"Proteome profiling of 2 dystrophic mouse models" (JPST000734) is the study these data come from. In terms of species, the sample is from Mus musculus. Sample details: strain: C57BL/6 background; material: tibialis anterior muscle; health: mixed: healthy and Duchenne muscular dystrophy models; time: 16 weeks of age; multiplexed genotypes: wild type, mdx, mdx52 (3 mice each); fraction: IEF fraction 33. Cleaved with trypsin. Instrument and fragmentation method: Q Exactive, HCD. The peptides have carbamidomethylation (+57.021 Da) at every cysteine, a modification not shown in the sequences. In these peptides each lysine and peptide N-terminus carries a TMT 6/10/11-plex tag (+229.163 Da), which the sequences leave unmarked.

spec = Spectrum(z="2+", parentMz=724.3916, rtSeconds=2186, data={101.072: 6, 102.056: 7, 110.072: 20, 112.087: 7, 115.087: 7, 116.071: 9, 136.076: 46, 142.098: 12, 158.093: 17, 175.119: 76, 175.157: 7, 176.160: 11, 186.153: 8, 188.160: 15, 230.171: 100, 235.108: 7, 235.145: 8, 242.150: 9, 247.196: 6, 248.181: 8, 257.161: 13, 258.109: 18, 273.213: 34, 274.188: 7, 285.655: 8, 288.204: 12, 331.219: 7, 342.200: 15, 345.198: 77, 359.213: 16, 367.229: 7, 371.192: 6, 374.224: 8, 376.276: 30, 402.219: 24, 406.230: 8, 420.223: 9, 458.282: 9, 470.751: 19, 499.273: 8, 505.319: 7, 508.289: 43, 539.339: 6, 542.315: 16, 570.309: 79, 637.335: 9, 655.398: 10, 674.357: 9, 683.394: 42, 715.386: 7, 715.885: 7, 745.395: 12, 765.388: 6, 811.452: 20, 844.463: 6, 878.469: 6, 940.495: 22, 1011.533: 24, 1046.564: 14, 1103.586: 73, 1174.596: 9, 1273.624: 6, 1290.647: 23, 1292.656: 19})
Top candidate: N(+0.98)GPALQEAYVR
Match probability: 99%
Could also be: none
Modified residues: deamidation on N1; Molecular formula: C61[13C]4H103N16[15N]O20; Calculated monoisotopic mass: 1446.7670 Da; Explained intensity: 69%; Bond coverage: 10 of 10; From protein: Drebrin-like protein (Dbnl, Q62418); Taxon: Mus musculus; Stretches of unproven order: none
Interpreted peaks: 101.072 -> immonium Q, 102.056 -> immonium E, 112.087 -> immonium R-17, 136.076 -> immonium Y, 158.093 -> y1-17, 175.119 -> y1, 230.171 -> cleaved tag, 235.108 -> int. AY, 242.150 -> int. LQ, 257.161 -> y2-17, 258.109 -> int. QE, 274.188 -> y2, 345.198 -> b1, 371.192 -> int. LQE, 374.224 -> a2, 402.219 -> b2, 420.223 -> y3-17, 499.273 -> b3, 508.289 -> y4, 542.315 -> a4, 570.309 -> b4, 637.335 -> y5, 655.398 -> a5, 683.394 -> b5, 715.386 -> precursor-18^2, 715.885 -> precursor-17^2, 765.388 -> y6, 811.452 -> b6, 878.469 -> y7, 940.495 -> b7, 1011.533 -> b8, 1046.564 -> y9, 1103.586 -> y10, 1174.596 -> b9